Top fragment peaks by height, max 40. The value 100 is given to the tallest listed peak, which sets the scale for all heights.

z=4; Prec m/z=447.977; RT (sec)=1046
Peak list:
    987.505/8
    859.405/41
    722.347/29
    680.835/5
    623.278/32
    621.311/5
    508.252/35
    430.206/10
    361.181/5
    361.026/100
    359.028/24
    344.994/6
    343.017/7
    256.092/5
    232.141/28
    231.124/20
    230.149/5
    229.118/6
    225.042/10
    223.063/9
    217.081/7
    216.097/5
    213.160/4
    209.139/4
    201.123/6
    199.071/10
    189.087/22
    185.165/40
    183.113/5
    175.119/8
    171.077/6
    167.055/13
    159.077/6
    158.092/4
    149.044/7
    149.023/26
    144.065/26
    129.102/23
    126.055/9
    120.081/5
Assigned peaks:
- y1, 175.12
- y2, 232.14
- y3, 361.18
- y4, 508.25
- y5, 623.28
- y6, 722.35
- y7, 859.41
- y7^2+, 430.21
- y8, 987.51
- y12^2+, 680.84
- b2, 213.16
- y1-NH3, 158.09
- a2, 185.17
- TG internal, 159.08
- DT-CO internal, 189.09
- DT-H2O internal, 199.07
- ID-CO internal, 201.12
- TN internal, 216.10
- DT internal, 217.08
- ID internal, 229.12
- TK internal, 230.15
- immonium F, 120.08
Assignment: VIDTGTNTKHVDFEGR
Confidence: 99%
Modified residues: none; Formula: C76H121N23O27; Intensity explained: 51%; Observed mass: 1787.879 Da; Termini: one end was not made by the enzyme; Order not fixed by the main ion series: V1-I2, D3-T4, G5-T8

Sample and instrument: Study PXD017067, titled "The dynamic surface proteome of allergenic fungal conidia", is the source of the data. Sample details: organism: Alternaria alternata; material: resting conidia. The proteins had been digested by trypsin. Instrument used: Q Exactive.